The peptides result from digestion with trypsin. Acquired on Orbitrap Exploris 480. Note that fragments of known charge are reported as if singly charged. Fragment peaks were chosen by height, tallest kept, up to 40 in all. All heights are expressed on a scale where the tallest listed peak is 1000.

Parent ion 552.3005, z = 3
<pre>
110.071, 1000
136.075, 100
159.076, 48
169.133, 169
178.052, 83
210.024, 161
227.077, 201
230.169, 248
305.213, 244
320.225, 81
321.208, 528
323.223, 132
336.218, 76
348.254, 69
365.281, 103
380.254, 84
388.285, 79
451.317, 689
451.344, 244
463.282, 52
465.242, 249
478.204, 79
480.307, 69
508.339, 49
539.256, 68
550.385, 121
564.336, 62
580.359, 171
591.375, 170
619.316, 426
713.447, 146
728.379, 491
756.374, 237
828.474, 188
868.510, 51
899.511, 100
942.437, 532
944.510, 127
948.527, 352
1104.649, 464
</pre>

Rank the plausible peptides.
[TMTpro]-C[Carbamidomethyl]PGHADYVK[TMTpro]
Probability correct: 0.99
Not ruled out: none in contention

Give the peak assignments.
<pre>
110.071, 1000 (imm. H)
136.075, 100 (imm. Y)
159.076, 48 (unknown)
169.133, 169 (unknown)
178.052, 83 (unknown)
210.024, 161 (unknown)
227.077, 201 (unknown)
230.169, 248 (unknown)
305.213, 244 (cleaved tag)
320.225, 81 (unknown)
321.208, 528 (unknown)
323.223, 132 (unknown)
336.218, 76 (unknown)
348.254, 69 (unknown)
365.281, 103 (unknown)
380.254, 84 (unknown)
388.285, 79 (unknown)
451.317, 689 (y1)
451.344, 244 (unknown)
463.282, 52 (unknown)
465.242, 249 (b1)
478.204, 79 (internal PGHAD)
480.307, 69 (unknown)
508.339, 49 (unknown)
539.256, 68 (unknown)
550.385, 121 (y2)
564.336, 62 (unknown)
580.359, 171 (unknown)
591.375, 170 (unknown)
619.316, 426 (b3)
713.447, 146 (y3)
728.379, 491 (a4)
756.374, 237 (b4)
828.474, 188 (y4)
868.510, 51 (unknown)
899.511, 100 (y5)
942.437, 532 (b6)
944.510, 127 (unknown)
948.527, 352 (unknown)
1104.649, 464 (unknown)
</pre>

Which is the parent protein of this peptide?
Elongation factor Tu, mitochondrial (Tufm, P85834), residues 127 to 135 (other genes whose proteins hold it: 1).

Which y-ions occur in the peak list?
y1, y2, y3, y4 and y5.

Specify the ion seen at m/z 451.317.
m/z 451.317 corresponds to y1, i.e. the last residue (K), charge 1+.